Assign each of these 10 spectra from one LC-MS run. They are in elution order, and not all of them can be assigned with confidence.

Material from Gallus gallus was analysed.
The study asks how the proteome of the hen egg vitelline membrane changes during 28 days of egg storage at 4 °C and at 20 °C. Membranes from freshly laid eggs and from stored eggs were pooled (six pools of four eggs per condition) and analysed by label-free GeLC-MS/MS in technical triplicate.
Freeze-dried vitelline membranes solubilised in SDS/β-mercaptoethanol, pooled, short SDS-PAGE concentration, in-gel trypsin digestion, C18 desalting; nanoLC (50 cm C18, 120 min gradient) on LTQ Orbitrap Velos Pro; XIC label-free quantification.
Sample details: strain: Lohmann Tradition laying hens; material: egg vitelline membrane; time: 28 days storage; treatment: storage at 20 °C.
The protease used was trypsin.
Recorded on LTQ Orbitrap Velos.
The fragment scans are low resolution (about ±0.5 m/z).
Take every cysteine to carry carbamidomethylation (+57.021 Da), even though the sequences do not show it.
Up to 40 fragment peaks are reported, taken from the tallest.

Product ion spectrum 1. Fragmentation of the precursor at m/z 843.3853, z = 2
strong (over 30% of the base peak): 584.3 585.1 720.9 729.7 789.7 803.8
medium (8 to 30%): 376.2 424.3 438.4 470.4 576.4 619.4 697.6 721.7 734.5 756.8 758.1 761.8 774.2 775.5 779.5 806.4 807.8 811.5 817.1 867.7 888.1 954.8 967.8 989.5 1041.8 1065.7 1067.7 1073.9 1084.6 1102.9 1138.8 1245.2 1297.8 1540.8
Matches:
  VECNTQSGLICYNK (prob. 0.99)
Calculated monoisotopic mass: 1684.7549 Da; Species: Gallus gallus
Labelled peaks: y3 424.3 | a5 576.4 | y4 584.3 | y4 13C 585.1 | y5 697.6 | y12++ 729.7 | y7 867.7 | y8 954.8 | b9 989.5 | b10-H2O 1084.6 | y11 1297.8

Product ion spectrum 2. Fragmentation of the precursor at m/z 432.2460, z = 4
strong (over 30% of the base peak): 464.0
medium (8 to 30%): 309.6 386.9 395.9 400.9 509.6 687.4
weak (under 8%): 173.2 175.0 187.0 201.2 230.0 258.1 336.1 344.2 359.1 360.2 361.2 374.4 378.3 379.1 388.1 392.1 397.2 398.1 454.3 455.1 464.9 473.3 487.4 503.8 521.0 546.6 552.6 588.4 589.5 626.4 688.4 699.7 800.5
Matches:
  AEKFPNIPLKDLGQR (prob. 0.99)
Calculated monoisotopic mass: 1724.9574 Da; Species: Gallus gallus
Labelled peaks: y1 175.0 | b2 201.2 | y8+++ 309.6 | b6++ 344.2 | y3 360.2 | b7++ 400.9 | y8++ 464.0 | y4 473.3 | y13+++ 509.6 | y5 588.4 | y5 13C 589.5 | b6 687.4 | b6 13C 688.4 | b7 800.5

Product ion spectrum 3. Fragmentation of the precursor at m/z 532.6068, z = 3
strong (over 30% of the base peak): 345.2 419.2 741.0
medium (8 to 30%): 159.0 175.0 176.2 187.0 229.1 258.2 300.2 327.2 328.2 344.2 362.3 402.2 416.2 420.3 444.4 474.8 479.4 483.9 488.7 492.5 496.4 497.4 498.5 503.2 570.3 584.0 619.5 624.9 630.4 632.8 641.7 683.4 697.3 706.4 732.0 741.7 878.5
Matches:
  GWAPPDKTIINATDP (prob. 0.90)
Calculated monoisotopic mass: 1594.7991 Da; Species: Gallus gallus
Labelled peaks: imm(W) 159.0 | b9-H2O++ 474.8 | b9++ 483.9 | y6 630.4 | y12++ 641.7 | b13++ 683.4 | b14-H2O++ 732.0 | b14++ 741.0

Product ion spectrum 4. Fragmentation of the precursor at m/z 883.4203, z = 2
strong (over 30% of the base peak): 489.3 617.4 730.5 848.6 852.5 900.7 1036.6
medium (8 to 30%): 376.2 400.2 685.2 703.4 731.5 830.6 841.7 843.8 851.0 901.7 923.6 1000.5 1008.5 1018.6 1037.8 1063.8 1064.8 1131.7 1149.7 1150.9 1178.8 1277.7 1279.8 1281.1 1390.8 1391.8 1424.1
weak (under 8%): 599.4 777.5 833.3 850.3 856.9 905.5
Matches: unknown

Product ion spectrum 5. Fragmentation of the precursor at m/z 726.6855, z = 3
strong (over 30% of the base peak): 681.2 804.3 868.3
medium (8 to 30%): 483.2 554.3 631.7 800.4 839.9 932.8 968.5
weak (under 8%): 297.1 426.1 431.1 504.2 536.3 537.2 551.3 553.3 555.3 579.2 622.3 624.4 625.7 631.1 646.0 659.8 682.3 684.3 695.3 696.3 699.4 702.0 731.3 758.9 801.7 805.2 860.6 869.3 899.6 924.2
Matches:
  ENAEGAFVVCGALHVAYNTR (prob. 0.99)
Calculated monoisotopic mass: 2177.0324 Da; Species: Gallus gallus
Labelled peaks: b5-H2O 483.2 | y10++ 551.3 | y4 553.3 | b6-H2O or y15-H2O+++ 554.3 | y5 624.4 | y11++ 631.7 | y12++ 681.2 | b8-H2O 800.4 | y14++ 804.3 | y15++ 839.9 | y7 860.6 | y16++ 868.3 | b9-H2O 899.6 | y17++ 932.8 | y18++ 968.5

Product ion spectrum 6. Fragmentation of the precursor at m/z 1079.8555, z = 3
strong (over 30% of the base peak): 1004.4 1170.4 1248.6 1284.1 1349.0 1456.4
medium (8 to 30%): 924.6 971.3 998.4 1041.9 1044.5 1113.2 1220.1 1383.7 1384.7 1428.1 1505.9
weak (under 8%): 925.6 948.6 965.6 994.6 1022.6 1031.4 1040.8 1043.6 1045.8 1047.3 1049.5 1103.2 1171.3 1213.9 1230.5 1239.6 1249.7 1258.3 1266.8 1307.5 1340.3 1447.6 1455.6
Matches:
  EVVGSAEAGVDAASVSEEFRADHPFLFCIK (prob. 0.90)
Calculated monoisotopic mass: 3236.5448 Da
Labelled peaks: y7 924.6 | y7 13C 925.6 | y15++ 948.6 | y17++ 1041.9 | y8-H2O 1043.6 | y8-NH3 1044.5 | y20++ 1170.4 | y21++ 1220.1 | y23++ 1284.1 | y25++ 1383.7 | y27++ 1455.6

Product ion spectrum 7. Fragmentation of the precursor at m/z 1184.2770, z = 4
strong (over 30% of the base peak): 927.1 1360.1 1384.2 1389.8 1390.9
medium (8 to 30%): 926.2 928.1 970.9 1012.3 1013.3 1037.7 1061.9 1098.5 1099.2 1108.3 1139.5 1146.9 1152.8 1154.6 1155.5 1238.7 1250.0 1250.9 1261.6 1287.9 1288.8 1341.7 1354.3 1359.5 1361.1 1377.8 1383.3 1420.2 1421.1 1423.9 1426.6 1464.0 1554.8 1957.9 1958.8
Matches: no reliable match

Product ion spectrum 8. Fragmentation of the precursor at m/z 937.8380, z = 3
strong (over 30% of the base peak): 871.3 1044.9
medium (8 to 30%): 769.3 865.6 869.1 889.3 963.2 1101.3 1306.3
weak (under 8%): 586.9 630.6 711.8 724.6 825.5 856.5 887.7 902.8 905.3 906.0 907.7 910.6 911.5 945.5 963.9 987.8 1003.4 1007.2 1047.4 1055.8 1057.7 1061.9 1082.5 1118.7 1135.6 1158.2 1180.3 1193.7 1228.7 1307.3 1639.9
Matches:
  VTPEALIYSTSLNYSPVHAGNPVIIR (prob. 0.90)
Calculated monoisotopic mass: 2810.4967 Da; Species: Gallus gallus
Labelled peaks: y11++ 586.9 | b7 724.6 | y14++ 769.3 | y15++ 825.5 | y24-H2O+++ or y24-NH3+++ 865.6 | y16++ or b16++ 869.1 | y24+++ 871.3 | b8 887.7 | y18++ 963.2 | y19++ 1044.9 | y20++ 1101.3 | y24++ 1306.3 | b15 1639.9

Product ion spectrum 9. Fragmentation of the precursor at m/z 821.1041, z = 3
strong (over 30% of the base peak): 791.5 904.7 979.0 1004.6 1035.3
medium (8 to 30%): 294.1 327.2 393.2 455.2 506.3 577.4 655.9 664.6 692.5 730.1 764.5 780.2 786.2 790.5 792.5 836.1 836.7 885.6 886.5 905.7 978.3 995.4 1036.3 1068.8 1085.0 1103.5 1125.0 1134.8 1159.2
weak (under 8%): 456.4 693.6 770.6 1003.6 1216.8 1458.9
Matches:
  NVLQPSSVDSQTAMVLVNANVFK (prob. 0.55)
  DVLQPSSVDSQTAMVLVNAIVFK (prob. 0.35)
More than one sequence is compatible with the scan.
Labelled peaks, assuming the first: y2 294.1 | b3 327.2 | y3 393.2 | b4 455.2 | b13++ 664.6 | y6 692.5 | y6 13C 693.6 | b14++ 730.1 | b15-H2O++ 770.6 | y7 791.5 | y7 13C 792.5 | b16++ 836.1 | b17++ 885.6 | y8-H2O 886.5 | y8 904.7 | y8 13C 905.7 | b19++ 978.3 | y9 1003.6 | b20++ 1035.3 | b21++ 1085.0 | y21++ 1125.0 | y10 1134.8 | b14 1458.9

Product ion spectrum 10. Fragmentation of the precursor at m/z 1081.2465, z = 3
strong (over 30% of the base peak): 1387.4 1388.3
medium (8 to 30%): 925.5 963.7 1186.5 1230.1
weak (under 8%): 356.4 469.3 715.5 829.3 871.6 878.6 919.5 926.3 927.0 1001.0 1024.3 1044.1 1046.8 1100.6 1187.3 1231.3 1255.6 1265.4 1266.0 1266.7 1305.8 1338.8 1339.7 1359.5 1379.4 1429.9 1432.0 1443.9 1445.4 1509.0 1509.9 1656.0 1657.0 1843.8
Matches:
  ILELPFASGDLSMLVLLPDEVSDLERIEK (prob. 0.90)
Calculated monoisotopic mass: 3240.7203 Da
Labelled peaks: b3 356.4 | b4 469.3 | y12++ 715.5 | b8 871.6 | y25+++ or y16-H2O++ 925.5 | y19++ 1100.6 | y21++ 1186.5 | y22++ 1230.1 | y23++ 1265.4 | y24++ 1338.8 | y25++ 1387.4 | y12 1429.9 | y26++ 1443.9 | y14 1656.0 | y14 13C 1657.0